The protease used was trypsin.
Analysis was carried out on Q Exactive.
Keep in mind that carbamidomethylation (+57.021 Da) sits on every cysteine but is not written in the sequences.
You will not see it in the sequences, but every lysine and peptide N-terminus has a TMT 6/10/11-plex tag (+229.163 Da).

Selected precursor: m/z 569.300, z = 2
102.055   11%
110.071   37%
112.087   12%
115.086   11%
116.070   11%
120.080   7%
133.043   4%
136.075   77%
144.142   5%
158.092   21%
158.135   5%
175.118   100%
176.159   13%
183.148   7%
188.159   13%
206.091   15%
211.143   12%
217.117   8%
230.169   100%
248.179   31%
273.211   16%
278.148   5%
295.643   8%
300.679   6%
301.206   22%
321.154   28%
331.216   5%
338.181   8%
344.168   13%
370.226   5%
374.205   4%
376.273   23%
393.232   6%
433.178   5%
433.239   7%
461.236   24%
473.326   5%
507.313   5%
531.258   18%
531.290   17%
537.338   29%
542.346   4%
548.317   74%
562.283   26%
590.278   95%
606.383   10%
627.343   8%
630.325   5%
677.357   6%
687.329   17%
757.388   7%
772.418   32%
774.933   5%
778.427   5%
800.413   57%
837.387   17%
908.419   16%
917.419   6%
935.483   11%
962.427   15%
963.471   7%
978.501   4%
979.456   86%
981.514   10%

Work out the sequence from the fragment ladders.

A neutral mass of 1136.585 Da follows from the precursor at m/z 569.300 with charge 2+.

The y ions, taken from the C-terminus, build up from water plus a proton (19.018):
y1 175.118: +156.100 = R
y2 338.181: +163.063 = Y
y4 548.317: +210.136 = a gap (could be L/I + P, in either order)
y5 677.357: +129.040 = E
y6 837.387: +160.030 = C(+57.02)
What is left from the last y ion to MH+: 300.21 = A with the terminal +229.16

The b series goes from the N-terminus, and its starting value is a proton (1.007):
b1 301.206: +300.199 = A with the terminal +229.16
b2 461.236: +160.030 = C(+57.02)
b3 590.278: +129.042 = E
b4 687.329: +97.051 = P
b5 800.413: +113.084 = L/I
b6 963.471: +163.058 = Y
(MH+ - H2O) less the final b ion: 156.11 = R

The match is the peptide ACEPLYR. Its calculated mass is 1136.585 Da. Note that the steps do not separate L from I.

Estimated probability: 0.99
Assignments:
230.169: cleaved tag
175.118: y1
590.278: b3
136.075: imm(Y)
548.317: y4
800.413: b5
772.418: a5
321.154: y2-NH3
562.283: a3
461.236: b2
301.206: b1
158.092: y1-NH3
687.329: b4
531.290: y4-NH3
837.387: y6
273.211: a1
112.087: imm(R-NH3)
211.143: int. PL
935.483: a6
102.055: imm(E)
338.181: y2
433.239: a2
183.148: int. PL-CO
963.471: b6
677.357: y5
133.043: imm(C(cam))
374.205: int. PLY